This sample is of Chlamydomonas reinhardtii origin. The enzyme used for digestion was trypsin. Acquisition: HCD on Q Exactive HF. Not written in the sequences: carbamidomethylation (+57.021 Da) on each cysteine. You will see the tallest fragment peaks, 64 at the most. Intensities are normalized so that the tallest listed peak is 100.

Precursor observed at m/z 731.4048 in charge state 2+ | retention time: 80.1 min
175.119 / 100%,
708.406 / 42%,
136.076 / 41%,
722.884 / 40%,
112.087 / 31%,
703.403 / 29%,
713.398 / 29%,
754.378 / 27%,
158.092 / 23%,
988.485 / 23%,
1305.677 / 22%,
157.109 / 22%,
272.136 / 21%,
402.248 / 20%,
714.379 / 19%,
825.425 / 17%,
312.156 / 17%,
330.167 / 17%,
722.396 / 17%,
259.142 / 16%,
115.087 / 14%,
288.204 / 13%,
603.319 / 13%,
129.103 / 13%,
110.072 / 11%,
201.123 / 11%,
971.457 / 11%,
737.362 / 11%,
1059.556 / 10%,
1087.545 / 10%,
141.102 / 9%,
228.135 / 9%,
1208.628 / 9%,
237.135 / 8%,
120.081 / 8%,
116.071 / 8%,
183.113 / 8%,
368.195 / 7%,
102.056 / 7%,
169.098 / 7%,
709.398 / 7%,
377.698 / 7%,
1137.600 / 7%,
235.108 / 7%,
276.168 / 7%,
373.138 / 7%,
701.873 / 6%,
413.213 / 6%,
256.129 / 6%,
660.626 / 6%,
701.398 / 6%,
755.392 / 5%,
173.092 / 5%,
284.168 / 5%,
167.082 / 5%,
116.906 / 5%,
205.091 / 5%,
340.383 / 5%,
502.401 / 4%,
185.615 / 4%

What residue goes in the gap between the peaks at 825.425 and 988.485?
The gap is 163.060, which matches tyrosine (Y), residue mass 163.063.

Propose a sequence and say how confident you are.
RPASNLDAYVVTR - probable

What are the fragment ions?
Imm-R-NH3 = 112.087; Imm-Y = 136.076; internal-PA-CO = 141.102; y1-H2O+ = 157.109; y1-NH3+ = 158.092; internal-PA = 169.098; y1+ = 175.119; internal-VT-H2O = 183.113; internal-VT = 201.123; internal-NL = 228.135; internal-AY = 235.108; b2-NH3+ = 237.135; internal-PAS = 256.129; y2-NH3+ = 259.142; y2+ = 276.168; b7++ = 377.698; b8++ = 413.213; y6+ = 708.406; precursor-H2O++ = 722.396; precursor-NH3++ = 722.884; b7-NH3+ = 737.362; b7+ = 754.378; b8+ = 825.425; b9-NH3+ = 971.457; b9+ = 988.485; a10+ = 1059.556; b10+ = 1087.545; y10+ = 1137.600; y11+ = 1208.628; y12+ = 1305.677

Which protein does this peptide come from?
Glutamine synthetase cytosolic isozyme (GLN1, Q42688), residues 361 to 373; the same sequence is also encoded elsewhere (other genes: 1).

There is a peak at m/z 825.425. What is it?
The ion b8+ gives the peak at m/z 825.425; it corresponds to the first 8 residues (RPASNLDA), charge 1+.

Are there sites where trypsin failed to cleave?
No missed cleavages.

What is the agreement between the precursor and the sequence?
Computed m/z 731.3941, giving +14.7 ppm error.